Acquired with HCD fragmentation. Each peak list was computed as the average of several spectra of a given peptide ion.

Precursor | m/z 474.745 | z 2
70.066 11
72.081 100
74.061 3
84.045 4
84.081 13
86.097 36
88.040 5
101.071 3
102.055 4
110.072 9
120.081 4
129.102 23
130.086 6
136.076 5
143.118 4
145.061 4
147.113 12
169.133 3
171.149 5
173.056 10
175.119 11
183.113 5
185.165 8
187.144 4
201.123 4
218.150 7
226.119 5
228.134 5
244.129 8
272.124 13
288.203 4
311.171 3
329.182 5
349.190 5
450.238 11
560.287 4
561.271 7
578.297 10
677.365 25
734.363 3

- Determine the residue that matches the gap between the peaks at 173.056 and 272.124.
  Spacing 99.068 -> valine (V), residue mass 99.068.

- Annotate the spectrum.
  - 72.081: imm. V
- 74.061: imm. T
- 84.045: imm. Q-17
- 84.081: imm. K-17
- 88.040: a1
- 101.071: imm. Q
- 129.102: y1-18
- 130.086: y1-17
- 145.061: a2
- 147.113: y1
- 173.056: b2
- 201.123: y2-17
- 218.150: y2
- 228.134: internal VQ
- 244.129: a3
- 272.124: b3
- 311.171: internal VQT-18
- 329.182: internal VQT
- 349.190: y3
- 450.238: y4
- 560.287: y5-18
- 561.271: y5-17
- 578.297: y5
- 677.365: y6

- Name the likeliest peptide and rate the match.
  DGVVQTMAK [confident, 99%]

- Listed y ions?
  y1, y2, y3, y4, y5 and y6.